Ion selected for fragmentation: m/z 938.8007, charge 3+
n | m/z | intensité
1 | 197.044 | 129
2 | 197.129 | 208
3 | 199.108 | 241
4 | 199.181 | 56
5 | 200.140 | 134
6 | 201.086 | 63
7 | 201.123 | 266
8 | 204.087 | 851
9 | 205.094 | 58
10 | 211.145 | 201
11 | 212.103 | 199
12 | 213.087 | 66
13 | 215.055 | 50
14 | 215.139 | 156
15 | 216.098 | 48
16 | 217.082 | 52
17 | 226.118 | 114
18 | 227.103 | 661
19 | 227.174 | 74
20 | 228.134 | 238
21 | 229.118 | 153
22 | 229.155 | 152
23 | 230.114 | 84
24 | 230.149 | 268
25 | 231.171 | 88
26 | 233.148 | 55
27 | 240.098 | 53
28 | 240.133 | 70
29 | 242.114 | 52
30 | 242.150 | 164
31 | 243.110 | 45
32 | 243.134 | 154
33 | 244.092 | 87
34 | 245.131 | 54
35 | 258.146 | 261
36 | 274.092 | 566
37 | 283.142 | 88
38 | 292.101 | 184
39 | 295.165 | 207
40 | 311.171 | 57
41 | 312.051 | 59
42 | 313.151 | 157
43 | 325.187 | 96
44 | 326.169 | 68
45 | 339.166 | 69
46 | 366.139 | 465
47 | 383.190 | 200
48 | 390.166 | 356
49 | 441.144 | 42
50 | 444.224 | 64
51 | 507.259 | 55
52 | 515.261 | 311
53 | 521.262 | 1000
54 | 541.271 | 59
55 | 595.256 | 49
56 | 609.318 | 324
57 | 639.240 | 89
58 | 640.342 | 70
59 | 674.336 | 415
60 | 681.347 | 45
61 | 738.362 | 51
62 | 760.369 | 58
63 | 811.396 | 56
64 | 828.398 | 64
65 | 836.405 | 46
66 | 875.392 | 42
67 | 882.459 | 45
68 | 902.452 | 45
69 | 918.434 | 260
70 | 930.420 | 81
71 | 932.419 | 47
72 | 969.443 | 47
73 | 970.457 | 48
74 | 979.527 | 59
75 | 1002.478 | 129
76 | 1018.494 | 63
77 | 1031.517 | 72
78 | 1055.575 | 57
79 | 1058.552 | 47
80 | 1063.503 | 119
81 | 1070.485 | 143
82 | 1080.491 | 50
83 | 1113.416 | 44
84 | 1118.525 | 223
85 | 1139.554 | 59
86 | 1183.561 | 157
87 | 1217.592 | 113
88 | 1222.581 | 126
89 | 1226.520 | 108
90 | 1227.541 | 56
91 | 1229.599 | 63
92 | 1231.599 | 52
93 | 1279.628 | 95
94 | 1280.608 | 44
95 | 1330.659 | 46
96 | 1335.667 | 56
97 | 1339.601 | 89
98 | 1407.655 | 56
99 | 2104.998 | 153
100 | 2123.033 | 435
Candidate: (+57.02)-SIWAFGPDATGPNILVDDTLPSEVDK
P(correct): 40%
Observed mass: 2813.380 Da
Annotation: 230.149 (a2), 240.133 (b2-H2O), 258.146 (b2), 444.224 (b3), 515.261 (b4), 674.336 (y6), 1002.478 (b9), 1118.525 (y10), 1217.592 (y11), 1330.659 (y12), 1335.667 (y25^2), 2123.033 (b20-H2O)

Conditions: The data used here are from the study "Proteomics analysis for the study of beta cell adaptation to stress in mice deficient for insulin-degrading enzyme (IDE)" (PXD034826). This one is from Mus musculus. Sample details: strain: NOD; material: pancreatic islets. The digesting enzyme was trypsin. The instrument was timsTOF. Fragment m/z values are singly charged equivalents where a charge could be assigned, and as recorded otherwise.